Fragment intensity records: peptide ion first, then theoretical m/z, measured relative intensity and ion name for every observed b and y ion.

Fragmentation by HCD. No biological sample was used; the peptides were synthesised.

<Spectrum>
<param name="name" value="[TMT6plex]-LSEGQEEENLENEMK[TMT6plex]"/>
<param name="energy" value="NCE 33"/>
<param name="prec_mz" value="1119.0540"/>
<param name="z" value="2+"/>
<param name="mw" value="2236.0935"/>
<mz_values>343.254 376.276 430.286 507.316 559.329 616.350 636.359 744.409 750.402 873.452 879.444 992.528 1002.494 1106.571 1131.537 1235.614 1245.580 1358.664 1364.656 1487.706 1493.699</mz_values>
<intensity_values>0.917 1.000 0.500 0.750 0.583 0.250 0.333 0.500 0.750 0.417 0.417 0.250 0.333 0.250 0.333 0.250 0.333 0.167 0.250 0.167 0.083</intensity_values>
<ann>"b1" "y1" "b2" "y2" "b3" "b4" "y3" "b5" "y4" "b6" "y5" "y6" "b7" "y7" "b8" "y8" "b9" "b10" "y9" "b11" "y10"</ann>
</Spectrum>

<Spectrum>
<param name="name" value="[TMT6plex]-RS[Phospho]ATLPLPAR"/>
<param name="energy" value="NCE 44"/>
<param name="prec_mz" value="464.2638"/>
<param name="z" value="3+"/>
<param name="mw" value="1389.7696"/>
<mz_values>172.108 175.119 193.639 228.650 246.156 277.138 277.176 312.657 343.209 363.181 386.271 419.723 419.761 456.293 553.346 666.430 767.477 838.515</mz_values>
<intensity_values>0.050 0.960 0.470 0.130 0.090 0.420 0.060 0.080 0.950 0.030 0.110 0.030 0.040 0.300 1.000 0.080 0.030 0.040</intensity_values>
<ann>"y3^2" "y1" "b1^2" "y4^2" "y2" "b2^2" "y5^2" "b3^2" "y3" "b4^2" "b1" "b5^2" "y8^2" "y4" "y5" "y6" "y7" "y8"</ann>
</Spectrum>

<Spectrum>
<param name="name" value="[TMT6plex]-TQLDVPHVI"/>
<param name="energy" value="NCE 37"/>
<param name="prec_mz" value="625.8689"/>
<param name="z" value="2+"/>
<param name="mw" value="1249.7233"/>
<mz_values>132.102 231.170 368.229 459.276 465.282 510.787 560.322 572.361 687.387 786.456 883.509 1020.568</mz_values>
<intensity_values>0.020 0.080 0.070 0.080 0.080 0.230 0.050 0.070 1.000 0.970 0.040 0.020</intensity_values>
<ann>"y1" "y2" "y3" "b2" "y4" "b7^2" "b8^2" "b3" "b4" "b5" "b6" "b7"</ann>
</Spectrum>

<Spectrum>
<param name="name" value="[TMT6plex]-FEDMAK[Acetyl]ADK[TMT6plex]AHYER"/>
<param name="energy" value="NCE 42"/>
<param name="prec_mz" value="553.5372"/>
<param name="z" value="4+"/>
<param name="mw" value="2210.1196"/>
<mz_values>175.119 302.646 304.162 344.864 377.239 406.886 463.588 467.225 506.281 516.793 574.307 604.284 609.825 621.308 675.321 694.878 730.396 752.349 823.386 993.491 1064.528</mz_values>
<intensity_values>0.270 0.050 0.050 0.020 0.140 0.010 0.020 0.140 0.190 0.220 0.090 0.090 0.250 1.000 0.050 0.080 0.040 0.150 0.080 0.020 0.030</intensity_values>
<ann>"y1" "y4^2" "y2" "y6^3" "b1" "y8^3" "y9^3" "y3" "b2" "y6^2" "y7^2" "y4" "y8^2" "b3" "y5" "y9^2" "y10^2" "b4" "b5" "b6" "b7"</ann>
</Spectrum>

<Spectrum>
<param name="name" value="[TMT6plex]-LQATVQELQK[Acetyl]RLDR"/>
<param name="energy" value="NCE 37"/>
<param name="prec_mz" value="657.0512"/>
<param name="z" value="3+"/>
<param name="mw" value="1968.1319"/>
<mz_values>175.119 290.146 343.254 403.230 471.313 485.793 542.350 614.344 643.398 714.402 742.466 749.920 813.950 870.525 898.017 999.567 1112.651</mz_values>
<intensity_values>1.000 0.120 0.280 0.100 0.220 0.260 0.190 0.070 0.620 0.080 0.400 0.120 0.330 0.290 0.590 0.220 0.070</intensity_values>
<ann>"y1" "y2" "b1" "y3" "b2" "y7^2" "b3" "y9^2" "b4" "y11^2" "b5" "y12^2" "y13^2" "b6" "b13^2" "b7" "b8"</ann>
</Spectrum>

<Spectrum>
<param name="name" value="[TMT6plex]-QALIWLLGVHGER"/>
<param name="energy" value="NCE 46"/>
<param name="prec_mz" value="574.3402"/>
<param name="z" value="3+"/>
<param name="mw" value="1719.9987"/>
<mz_values>175.119 249.625 304.162 327.670 358.229 361.183 429.266 498.242 542.350 597.310 654.332 655.434 767.416 841.513 880.500 954.597 1066.579</mz_values>
<intensity_values>0.180 0.120 0.020 0.010 0.300 0.140 0.720 0.130 1.000 0.040 0.240 0.580 0.200 0.100 0.070 0.010 0.030</intensity_values>
<ann>"y1" "y4^2" "y2" "y6^2" "b1" "y3" "b2" "y4" "b3" "y5" "y6" "b4" "y7" "b5" "y8" "b6" "y9"</ann>
</Spectrum>

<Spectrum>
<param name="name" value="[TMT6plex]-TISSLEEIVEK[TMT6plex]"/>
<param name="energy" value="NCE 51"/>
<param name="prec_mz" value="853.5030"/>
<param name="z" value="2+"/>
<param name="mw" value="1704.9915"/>
<mz_values>331.218 376.276 444.302 505.318 531.334 604.387 618.366 717.471 731.450 860.493 989.535</mz_values>
<intensity_values>1.000 0.230 0.360 0.100 0.400 0.050 0.410 0.010 0.160 0.200 0.070</intensity_values>
<ann>"b1" "y1" "b2" "y2" "b3" "y3" "b4" "y4" "b5" "b6" "b7"</ann>
</Spectrum>

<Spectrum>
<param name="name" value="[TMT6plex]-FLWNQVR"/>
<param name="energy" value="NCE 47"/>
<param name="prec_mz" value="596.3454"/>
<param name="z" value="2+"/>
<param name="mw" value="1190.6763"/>
<mz_values>175.119 274.187 377.239 402.246 490.323 516.289 676.402 702.368 790.445 815.452 918.503</mz_values>
<intensity_values>0.780 0.120 1.000 0.070 0.970 0.090 0.220 0.090 0.190 0.100 0.030</intensity_values>
<ann>"y1" "y2" "b1" "y3" "b2" "y4" "b3" "y5" "b4" "y6" "b5"</ann>
</Spectrum>

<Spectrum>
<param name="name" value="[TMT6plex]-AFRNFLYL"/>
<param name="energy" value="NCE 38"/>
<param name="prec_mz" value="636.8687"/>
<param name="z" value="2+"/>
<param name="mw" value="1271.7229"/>
<mz_values>132.102 295.165 301.207 359.714 433.248 448.276 489.790 571.321 604.377 825.462 865.488 972.530 978.572</mz_values>
<intensity_values>0.126 0.621 0.184 0.333 0.644 0.138 1.000 0.621 0.057 0.069 0.115 0.149 0.264</intensity_values>
<ann>"y1" "y2" "b1" "b4^2" "b5^2" "b2" "b6^2" "b7^2" "b3" "y6" "b5" "y7" "b6"</ann>
</Spectrum>